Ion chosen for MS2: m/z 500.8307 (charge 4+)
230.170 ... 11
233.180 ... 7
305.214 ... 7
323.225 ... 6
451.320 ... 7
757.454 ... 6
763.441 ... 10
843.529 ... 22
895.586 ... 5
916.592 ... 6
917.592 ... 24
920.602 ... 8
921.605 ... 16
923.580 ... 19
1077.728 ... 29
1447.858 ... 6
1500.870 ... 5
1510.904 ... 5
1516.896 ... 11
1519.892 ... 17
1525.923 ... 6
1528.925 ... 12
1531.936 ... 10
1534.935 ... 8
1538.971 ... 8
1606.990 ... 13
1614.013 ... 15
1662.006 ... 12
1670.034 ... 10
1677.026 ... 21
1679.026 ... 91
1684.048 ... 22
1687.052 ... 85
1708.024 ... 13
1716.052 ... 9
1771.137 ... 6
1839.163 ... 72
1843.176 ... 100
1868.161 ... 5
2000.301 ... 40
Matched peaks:
mz,ion
451.320,y1 +K(tmtpro)
1077.728,y4 +PPK(tmtpro)
923.580,b3 +(tmtpro)-GK(tmtpro)E
895.586,a3
2000.301,p
305.214,tag ion
What it could be:
1) (tmtpro)-GK(tmtpro)EPPK(tmtpro)K(tmtpro), probability 90%
Mods: a TMTpro tag on the N-terminus, a TMTpro tag on K2, a TMTpro tag on K6 and a TMTpro tag on K7
Formula: C67[13C]28H162N14[15N]8O22
Mass error: +0.0 ppm
Order not fixed by the main ion series: G1-E3, P4-K6

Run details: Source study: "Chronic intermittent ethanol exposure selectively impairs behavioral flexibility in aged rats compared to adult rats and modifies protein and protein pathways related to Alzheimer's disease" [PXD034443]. Sample from Rattus norvegicus. Recorded for this sample: material: hippocampus; time: aged (70 weeks old at start); tmt mix: ethanol gavage and water gavage rats; fraction: 5. Protein digestion was performed with trypsin. Instrument for these spectra: Q Exactive HF.